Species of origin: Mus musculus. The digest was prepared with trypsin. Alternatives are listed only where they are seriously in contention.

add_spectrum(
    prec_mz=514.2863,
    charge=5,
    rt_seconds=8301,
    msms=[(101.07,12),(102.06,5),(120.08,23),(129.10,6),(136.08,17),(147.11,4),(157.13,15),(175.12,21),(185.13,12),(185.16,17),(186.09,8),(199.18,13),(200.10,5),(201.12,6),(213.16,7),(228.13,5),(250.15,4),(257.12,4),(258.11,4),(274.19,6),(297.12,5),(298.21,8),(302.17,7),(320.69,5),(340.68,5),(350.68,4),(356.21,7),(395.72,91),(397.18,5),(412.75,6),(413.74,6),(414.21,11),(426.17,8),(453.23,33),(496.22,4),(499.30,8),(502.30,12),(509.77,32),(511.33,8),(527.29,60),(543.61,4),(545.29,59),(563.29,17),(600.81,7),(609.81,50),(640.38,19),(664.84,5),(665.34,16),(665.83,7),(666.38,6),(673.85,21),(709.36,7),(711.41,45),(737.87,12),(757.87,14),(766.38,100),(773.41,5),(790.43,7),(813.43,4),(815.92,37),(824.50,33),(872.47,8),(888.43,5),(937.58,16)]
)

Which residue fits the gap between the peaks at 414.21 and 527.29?
The distance between the peaks is 113.08, which fits the residue mass of leucine or isoleucine (L/I), 113.08.

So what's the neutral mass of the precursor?
Applying (m/z − 1.00728) × 5 yields 2566.395 Da.

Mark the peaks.
101.07 (imm. Q), 102.06 (imm. E), 136.08 (imm. Y), 157.13 (int LA-CO), 175.12 (y1), 185.13 (int LA), 185.16 (int IV-CO), 186.09 (int GGA), 200.10 (int AQ), 213.16 (int IV), 228.13 (int NL), 257.12 (int GAQ), 258.11 (int QE), 298.21 (int LLA), 320.69 (b7²⁺), 356.21 (b8²⁺), 395.72 (y7²⁺), 397.18 (b5-NH3), 412.75 (b9²⁺), 414.21 (b5), 453.23 (y8²⁺), 499.30 (a6), 509.77 (y9²⁺), 527.29 (b6), 545.29 (y10²⁺), 563.29 (y5), 600.81 (y11-H2O²⁺), 609.81 (y11²⁺), 640.38 (b7), 664.84 (y12-H2O²⁺), 673.85 (y12²⁺), 709.36 (y13²⁺), 711.41 (b8), 737.87 (y14²⁺), 757.87 (y15-NH3²⁺), 766.38 (y15²⁺), 773.41 (y7-NH3), 790.43 (y7), 815.92 (y16²⁺), 824.50 (b9), 872.47 (y17²⁺), 888.43 (y8-NH3), 937.58 (b10)

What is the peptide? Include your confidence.
KGGGNLLAIIVGGAQEALDARPGAYR - confident, 99%

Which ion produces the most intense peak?
It is y15²⁺ at m/z 766.38: the last 15 residues (GGAQEALDARPGAYR), charge 2+.